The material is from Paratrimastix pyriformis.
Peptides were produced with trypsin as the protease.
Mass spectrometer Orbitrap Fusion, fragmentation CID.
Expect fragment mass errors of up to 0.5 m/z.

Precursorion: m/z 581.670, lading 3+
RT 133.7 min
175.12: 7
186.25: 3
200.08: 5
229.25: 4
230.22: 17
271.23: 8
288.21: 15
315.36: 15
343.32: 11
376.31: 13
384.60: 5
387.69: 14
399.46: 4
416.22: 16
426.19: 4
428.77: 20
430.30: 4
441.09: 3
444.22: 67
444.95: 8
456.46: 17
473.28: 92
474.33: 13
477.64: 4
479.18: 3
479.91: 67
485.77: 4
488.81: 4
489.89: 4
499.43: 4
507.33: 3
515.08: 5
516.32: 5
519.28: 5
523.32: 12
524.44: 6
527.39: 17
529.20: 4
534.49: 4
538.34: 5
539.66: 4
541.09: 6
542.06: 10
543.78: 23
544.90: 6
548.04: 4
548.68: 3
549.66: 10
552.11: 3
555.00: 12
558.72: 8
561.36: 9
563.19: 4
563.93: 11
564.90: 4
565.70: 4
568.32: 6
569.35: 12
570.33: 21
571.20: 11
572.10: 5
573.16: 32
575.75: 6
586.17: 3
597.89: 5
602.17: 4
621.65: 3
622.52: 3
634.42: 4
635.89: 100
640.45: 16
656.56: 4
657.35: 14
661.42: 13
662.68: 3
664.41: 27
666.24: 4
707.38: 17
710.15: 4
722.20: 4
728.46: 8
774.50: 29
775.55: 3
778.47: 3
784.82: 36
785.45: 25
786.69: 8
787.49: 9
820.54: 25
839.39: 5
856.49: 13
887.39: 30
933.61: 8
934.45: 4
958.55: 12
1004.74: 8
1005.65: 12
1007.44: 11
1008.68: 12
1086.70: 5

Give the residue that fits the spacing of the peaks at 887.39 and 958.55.
Spacing 71.16 -> alanine (A), residue mass 71.04.

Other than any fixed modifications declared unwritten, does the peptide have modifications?
Yes, report a TMT 6/10/11-plex tag on the N-terminus.

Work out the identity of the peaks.
175.12 [y(1)], 288.21 [y(2)], 416.22 [y(3)], 473.28 [y(4)], 657.35 [y(6)], 785.45 [y(7)], 856.49 [y(8)], 428.77 [y(8)^2], 542.06 [y(10)^2], 661.42 [b(5)], 774.50 [b(6)], 887.39 [b(7)], 444.22 [b(7)^2], 958.55 [b(8)], 479.91 [b(8)^2], 1086.70 [b(9)], 543.78 [b(9)^2], 635.89 [b(11)^2], 664.41 [b(12)^2], 728.46 [b(13)^2], 784.82 [b(14)^2], 568.32 [y(5)-H2O], 569.35 [y(5)-NH3], 570.33 [b(10)-H2O^2], 474.33 [y(4) isotope], 775.55 [b(6) isotope]

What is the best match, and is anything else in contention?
{"[TMT6plex]-SGGTELIAQALGQLR": 0.99}

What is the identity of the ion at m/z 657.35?
The peak at m/z 657.35 is assigned to y(6), which represents the last 6 residues (ALGQLR), charge 1+.

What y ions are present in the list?
y1, y2, y3, y4, y6, y7, y8 and y10.

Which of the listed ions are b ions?
b5, b6, b7, b8, b9, b11, b12, b13 and b14.

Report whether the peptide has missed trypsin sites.
No.